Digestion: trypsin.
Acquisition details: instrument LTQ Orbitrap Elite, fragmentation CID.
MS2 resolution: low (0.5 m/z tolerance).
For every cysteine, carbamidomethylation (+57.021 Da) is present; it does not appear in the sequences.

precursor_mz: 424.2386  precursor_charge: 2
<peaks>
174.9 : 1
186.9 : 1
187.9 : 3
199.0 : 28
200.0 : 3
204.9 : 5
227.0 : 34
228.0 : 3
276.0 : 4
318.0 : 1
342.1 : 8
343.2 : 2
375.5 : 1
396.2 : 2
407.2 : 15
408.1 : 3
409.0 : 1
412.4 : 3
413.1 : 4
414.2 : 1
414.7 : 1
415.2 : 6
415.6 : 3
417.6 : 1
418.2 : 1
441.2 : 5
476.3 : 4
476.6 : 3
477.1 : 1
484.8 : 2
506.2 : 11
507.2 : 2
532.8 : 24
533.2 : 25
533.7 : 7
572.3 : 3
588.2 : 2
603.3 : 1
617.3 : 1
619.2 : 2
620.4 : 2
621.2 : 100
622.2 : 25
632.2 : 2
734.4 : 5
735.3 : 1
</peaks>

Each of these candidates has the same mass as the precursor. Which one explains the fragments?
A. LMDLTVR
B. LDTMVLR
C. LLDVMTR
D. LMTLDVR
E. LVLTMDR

Candidate C. Counting the matched b and y ions gives 4 for A, 3 for B, 10 for C, 3 for D and 3 for E.

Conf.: 0.99
Assignments:
199.0	a2
227.0	b2
276.0	y2
342.1	b3
407.2	y3
408.1	y3 iso1
415.2	p-H2O²⁺
441.2	b4
506.2	y4
507.2	y4 iso1
572.3	b5
621.2	y5
622.2	y5 iso1
734.4	y6
735.3	y6 iso1